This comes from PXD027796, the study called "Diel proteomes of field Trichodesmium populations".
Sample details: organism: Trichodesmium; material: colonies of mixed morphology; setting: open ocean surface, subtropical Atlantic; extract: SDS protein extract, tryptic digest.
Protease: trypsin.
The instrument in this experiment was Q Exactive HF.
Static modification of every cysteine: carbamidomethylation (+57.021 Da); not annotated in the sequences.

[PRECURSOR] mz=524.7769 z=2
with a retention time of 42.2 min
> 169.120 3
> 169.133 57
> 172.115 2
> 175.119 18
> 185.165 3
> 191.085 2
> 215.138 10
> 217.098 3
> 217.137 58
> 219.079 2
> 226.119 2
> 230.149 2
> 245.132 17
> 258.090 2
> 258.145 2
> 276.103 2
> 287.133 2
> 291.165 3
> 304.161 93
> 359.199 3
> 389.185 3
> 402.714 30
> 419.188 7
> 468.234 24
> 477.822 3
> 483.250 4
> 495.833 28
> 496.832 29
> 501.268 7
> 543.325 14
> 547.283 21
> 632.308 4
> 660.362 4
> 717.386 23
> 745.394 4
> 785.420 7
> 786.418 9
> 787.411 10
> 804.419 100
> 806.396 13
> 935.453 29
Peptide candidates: {"IMSGIKDER": "very high"}
Modifications: none; Theoretical neutral mass: 1047.5383 Da; Intensity explained: 68%; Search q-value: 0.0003; Order taken from the database: none
Annotation: {"y1": 175.119, "internal MS-CO": 191.085, "a2": 217.137, "internal MS": 219.079, "b2": 245.132, "internal MSG-H2O": 258.090, "internal SGI": 258.145, "internal MSG": 276.103, "y2-NH3": 287.133, "y2": 304.161, "y6 2+": 359.199, "b4": 389.185, "y7 2+": 402.714, "y3": 419.188, "y8 2+": 468.234, "y4": 547.283, "y5": 660.362, "y6": 717.386, "b7": 745.394, "y7": 804.419, "y8": 935.453}